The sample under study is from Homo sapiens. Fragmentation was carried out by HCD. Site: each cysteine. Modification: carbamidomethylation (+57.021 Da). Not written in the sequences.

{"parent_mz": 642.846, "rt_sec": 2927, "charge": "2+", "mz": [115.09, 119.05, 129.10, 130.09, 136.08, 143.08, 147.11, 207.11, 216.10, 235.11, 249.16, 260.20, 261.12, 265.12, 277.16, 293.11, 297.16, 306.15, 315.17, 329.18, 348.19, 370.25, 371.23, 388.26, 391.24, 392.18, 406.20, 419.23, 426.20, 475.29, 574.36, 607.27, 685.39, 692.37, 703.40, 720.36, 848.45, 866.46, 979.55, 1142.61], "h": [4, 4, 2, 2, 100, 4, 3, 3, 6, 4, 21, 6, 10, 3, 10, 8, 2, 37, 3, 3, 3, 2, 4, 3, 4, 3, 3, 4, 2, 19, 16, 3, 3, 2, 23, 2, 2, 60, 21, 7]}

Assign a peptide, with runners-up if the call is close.
1. AAYLYEVSQLK [99%]

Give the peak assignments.
m/z 115.09: a2
m/z 129.10: y1-H2O
m/z 130.09: y1-NH3
m/z 136.08: imm(Y)
m/z 143.08: b2
m/z 147.11: y1
m/z 207.11: internal-AY-CO
m/z 216.10: internal-SQ
m/z 235.11: internal-AY
m/z 249.16: internal-YL-CO
m/z 260.20: y2
m/z 265.12: internal-YE-CO
m/z 277.16: internal-YL
m/z 293.11: internal-YE
m/z 297.16: internal-VSQ-H2O
m/z 306.15: b3
m/z 315.17: internal-VSQ
m/z 329.18: internal-SQL
m/z 348.19: internal-AYL
m/z 370.25: y3-H2O
m/z 371.23: y3-NH3
m/z 388.26: y3
m/z 391.24: a4
m/z 392.18: internal-YEV
m/z 406.20: internal-LYE
m/z 419.23: b4
m/z 475.29: y4
m/z 574.36: y5
m/z 685.39: y6-H2O
m/z 703.40: y6
m/z 848.45: y7-H2O
m/z 866.46: y7
m/z 979.55: y8
m/z 1142.61: y9

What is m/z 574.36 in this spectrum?
The annotation at m/z 574.36 is y5, which stands for the last 5 residues (VSQLK), charge 1+.